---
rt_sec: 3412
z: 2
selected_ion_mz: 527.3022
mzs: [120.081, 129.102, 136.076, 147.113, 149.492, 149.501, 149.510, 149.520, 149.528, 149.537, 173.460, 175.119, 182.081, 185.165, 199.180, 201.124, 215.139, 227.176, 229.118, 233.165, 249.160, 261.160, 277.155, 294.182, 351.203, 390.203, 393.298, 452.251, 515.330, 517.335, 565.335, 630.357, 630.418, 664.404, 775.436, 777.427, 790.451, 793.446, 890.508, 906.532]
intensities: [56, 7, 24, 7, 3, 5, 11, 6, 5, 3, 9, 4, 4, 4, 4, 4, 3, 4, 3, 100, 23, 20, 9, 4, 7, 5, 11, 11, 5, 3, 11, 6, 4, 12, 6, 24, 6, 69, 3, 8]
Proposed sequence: FIEVLTGFK, 99%
Chemical formula: C52H80N10O13 | Error: -0.7 ppm | Matched intensity: 67%
Peak labels:
120.081 immonium F
129.102 y1-H2O
147.113 y1
201.124 int. EV-CO
215.139 int. LT
229.118 int. EV
233.165 a2
261.160 b2
277.155 y2-NH3
294.182 y2
351.203 y3
390.203 b3
452.251 y4
565.335 y5
664.404 y6
775.436 y7-H2O
793.446 y7
906.532 y8

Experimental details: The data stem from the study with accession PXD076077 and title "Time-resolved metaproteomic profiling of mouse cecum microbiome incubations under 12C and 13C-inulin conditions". Digestion enzyme: trypsin. Instrument used: Orbitrap Fusion. Fragmentation used: HCD.